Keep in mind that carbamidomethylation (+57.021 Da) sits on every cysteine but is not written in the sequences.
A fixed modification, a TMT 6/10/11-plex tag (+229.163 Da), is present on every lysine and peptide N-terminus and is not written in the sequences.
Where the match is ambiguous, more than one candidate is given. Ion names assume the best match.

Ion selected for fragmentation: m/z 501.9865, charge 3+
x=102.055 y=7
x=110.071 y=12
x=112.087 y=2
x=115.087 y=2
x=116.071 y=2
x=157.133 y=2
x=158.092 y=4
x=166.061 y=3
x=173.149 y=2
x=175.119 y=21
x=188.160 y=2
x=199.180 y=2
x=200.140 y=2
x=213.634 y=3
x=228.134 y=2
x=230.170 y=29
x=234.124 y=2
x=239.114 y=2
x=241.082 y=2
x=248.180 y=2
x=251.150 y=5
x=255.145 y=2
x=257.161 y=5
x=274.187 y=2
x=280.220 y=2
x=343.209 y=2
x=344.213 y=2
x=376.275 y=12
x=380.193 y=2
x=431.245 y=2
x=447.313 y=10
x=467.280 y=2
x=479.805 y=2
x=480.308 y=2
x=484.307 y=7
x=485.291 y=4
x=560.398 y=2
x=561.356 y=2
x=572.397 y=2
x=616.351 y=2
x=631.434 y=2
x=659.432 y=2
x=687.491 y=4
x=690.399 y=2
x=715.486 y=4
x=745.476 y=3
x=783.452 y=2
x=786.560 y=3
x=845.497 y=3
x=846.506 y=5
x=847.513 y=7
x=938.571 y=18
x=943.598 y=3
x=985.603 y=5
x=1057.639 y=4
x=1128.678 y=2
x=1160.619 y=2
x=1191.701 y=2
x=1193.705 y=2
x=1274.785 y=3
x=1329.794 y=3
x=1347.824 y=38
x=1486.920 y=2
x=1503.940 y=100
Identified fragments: 376.28 is y1 +K | 447.31 is y2 +A | 561.36 is y3 +N | 690.40 is y4 +E | 715.49 is b2 +KQ | 943.60 is b4 +VE | 1057.64 is b5 +N | 1128.68 is b6 +A | 687.49 is a2 | 786.56 is a3 | 1503.94 is precursor | 102.06 is immonium E | 230.17 is cleaved tag
Top hit: KQVENAK
ID confidence: 90%
Alternative assignments: none close
Mass error: -0.8 ppm
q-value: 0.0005
Protein match: LIM domain and actin-binding protein 1 (LIMA1, Q9UHB6)
Location: 634-640
Protein's organism: Homo sapiens
Observed mass: 1502.938 Da

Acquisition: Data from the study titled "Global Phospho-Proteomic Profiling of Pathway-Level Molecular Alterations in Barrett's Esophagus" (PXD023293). Sample source (organism): Homo sapiens. Sample details: material: esophageal biopsy; multiplexed: Barrett's esophagus, paired adjacent normal and non-Barrett's control biopsies. Digestion enzyme: trypsin. The mass spectrometer was Q Exactive HF-X. Fragments with a clear isotope pattern were recalculated as singly charged ions.